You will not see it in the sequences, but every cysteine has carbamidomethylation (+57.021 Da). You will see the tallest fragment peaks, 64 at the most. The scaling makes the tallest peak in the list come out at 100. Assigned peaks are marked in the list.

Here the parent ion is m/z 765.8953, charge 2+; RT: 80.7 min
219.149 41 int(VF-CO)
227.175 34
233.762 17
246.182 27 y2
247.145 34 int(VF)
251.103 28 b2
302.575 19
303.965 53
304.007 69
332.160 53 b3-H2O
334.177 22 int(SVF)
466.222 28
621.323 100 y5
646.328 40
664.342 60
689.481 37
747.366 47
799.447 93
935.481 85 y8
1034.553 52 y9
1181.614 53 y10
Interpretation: YSVFVSNIPYDVK, probability 99%
Molecular formula: C73H107N15O21 | Mass error: -0.4 ppm | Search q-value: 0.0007 | Protein match: Heterogeneous nuclear ribonucleoprotein M (hnrnpm, F1R2E0) | Taxon: Danio rerio

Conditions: The sample derives from Danio rerio. Sample details: material: photoreceptor outer segments (retina); genotype: wild type sibling; time: adult, 5 months; extract: sucrose gradient enriched outer segments. Proteins were cut into peptides with trypsin. The mass spectrometer used was Q Exactive HF, with HCD as the fragmentation method.